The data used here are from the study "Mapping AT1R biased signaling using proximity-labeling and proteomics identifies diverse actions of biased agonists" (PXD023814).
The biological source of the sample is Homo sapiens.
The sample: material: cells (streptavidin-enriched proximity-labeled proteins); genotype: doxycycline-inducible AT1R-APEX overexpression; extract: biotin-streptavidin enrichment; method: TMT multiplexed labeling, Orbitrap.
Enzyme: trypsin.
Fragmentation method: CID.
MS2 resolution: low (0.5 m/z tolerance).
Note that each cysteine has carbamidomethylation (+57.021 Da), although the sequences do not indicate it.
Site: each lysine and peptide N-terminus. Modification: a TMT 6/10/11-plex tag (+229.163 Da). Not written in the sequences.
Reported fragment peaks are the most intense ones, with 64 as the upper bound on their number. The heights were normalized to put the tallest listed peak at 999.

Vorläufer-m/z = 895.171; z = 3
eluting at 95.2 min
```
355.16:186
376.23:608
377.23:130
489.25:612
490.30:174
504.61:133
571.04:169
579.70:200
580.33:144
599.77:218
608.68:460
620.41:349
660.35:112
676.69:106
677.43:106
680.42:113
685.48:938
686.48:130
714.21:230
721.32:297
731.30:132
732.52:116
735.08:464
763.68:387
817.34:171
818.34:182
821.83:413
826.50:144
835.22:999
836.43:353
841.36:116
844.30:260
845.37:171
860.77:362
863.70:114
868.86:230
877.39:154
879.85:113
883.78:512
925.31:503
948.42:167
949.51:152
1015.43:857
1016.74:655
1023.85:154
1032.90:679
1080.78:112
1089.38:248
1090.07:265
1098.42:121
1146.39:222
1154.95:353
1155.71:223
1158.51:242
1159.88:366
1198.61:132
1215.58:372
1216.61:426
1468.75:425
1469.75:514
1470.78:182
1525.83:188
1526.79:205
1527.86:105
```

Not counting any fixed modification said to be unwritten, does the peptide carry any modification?
No, none.

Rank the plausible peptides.
MLGEALGNPQEVGPLLNTMIK
Confidence: secure, 99%

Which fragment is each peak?
376.23 = y1+ +K; 489.25 = y2+ +I; 620.41 = y3+ +M; 721.32 = y4+ +T; 948.42 = y6+ +LN; 1158.51 = y8+ +PL; 1215.58 = y9+ +G; 660.35 = b4+; 731.30 = b5+ +A; 844.30 = b6+ +L; 1015.43 = b8+ +GN; 685.48 = b11++ +PQE; 1468.75 = b12+ +V; 735.08 = b12++; 1525.83 = b13+ +G; 763.68 = b13++; 868.86 = b15++ +PL; 925.31 = b16++ +L; 1032.90 = b18++ +NT; 1098.42 = b19++ +M; 1154.95 = b20++ +I; 817.34 = y5-H2O+; 818.34 = y5-NH3+; 1198.61 = y9-NH3+; 835.22 = y5+ or y13++; 377.23 = y1+ iso1; 490.30 = y2+ iso1; 845.37 = b6+ iso1; 1526.79 = b13+ iso1

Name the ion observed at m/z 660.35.
m/z 660.35 is due to b4+, that is, the first 4 residues (MLGE), charge 1+.

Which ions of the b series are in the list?
b4, b5, b6, b8, b11, b12, b13, b15, b16, b18, b19 and b20.

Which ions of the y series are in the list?
y1, y2, y3, y4, y6, y8 and y9.

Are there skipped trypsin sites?
The peptide contains none.